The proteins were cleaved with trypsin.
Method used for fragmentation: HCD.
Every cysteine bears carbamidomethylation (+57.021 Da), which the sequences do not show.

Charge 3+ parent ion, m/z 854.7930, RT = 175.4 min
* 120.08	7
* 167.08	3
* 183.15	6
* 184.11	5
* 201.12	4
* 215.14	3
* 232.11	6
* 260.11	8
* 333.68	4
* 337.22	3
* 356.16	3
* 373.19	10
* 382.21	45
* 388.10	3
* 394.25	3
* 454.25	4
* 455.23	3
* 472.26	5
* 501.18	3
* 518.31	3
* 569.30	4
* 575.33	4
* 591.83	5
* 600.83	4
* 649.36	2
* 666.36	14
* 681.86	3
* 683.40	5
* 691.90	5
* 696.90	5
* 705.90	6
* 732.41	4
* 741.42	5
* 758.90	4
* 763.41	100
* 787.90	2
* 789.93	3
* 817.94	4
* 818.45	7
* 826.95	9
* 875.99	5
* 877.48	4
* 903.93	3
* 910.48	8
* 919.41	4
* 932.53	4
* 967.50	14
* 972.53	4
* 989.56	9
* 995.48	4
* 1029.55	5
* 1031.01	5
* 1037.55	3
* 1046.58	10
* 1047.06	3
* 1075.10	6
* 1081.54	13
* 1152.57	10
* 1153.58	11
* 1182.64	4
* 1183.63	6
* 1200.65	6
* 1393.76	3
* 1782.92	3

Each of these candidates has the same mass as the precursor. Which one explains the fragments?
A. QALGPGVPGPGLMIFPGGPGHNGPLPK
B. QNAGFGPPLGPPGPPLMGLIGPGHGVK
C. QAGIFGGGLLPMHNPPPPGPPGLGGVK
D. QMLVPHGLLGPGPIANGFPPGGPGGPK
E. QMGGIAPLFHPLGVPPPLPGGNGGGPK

D, namely QMLVPHGLLGPGPIANGFPPGGPGGPK. Matched b and y ions per candidate: 0 for A, 0 for B, 0 for C, 21 for D and 1 for E.

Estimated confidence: confident
Fragment ions: {"666.36": "y8", "333.68": "y8^2+", "763.41": "y9", "382.21": "y9^2+", "910.48": "y10", "967.50": "y11", "1081.54": "y12", "1152.57": "y13", "681.86": "y15^2+", "758.90": "y17^2+", "260.11": "b2", "373.19": "b3", "472.26": "b4", "989.56": "b9", "1046.58": "b10", "1200.65": "b12", "600.83": "b12^2+", "649.36": "b13^2+", "705.90": "b14^2+", "741.42": "b15^2+", "826.95": "b17^2+", "1037.55": "y23-NH3^2+", "356.16": "b3-NH3", "454.25": "b4-H2O", "455.23": "b4-NH3", "972.53": "b9-NH3", "1029.55": "b10-NH3", "1182.64": "b12-H2O", "1183.63": "b12-NH3", "591.83": "b12-H2O^2+", "1393.76": "b14-NH3", "696.90": "b14-H2O^2+", "732.41": "b15-H2O^2+", "789.93": "b16-NH3^2+", "817.94": "b17-H2O^2+", "818.45": "b17-NH3^2+", "232.11": "a2", "518.31": "int(PHGLL)", "575.33": "int(PHGLLG)", "120.08": "imm. F", "1153.58": "y13 isotope"}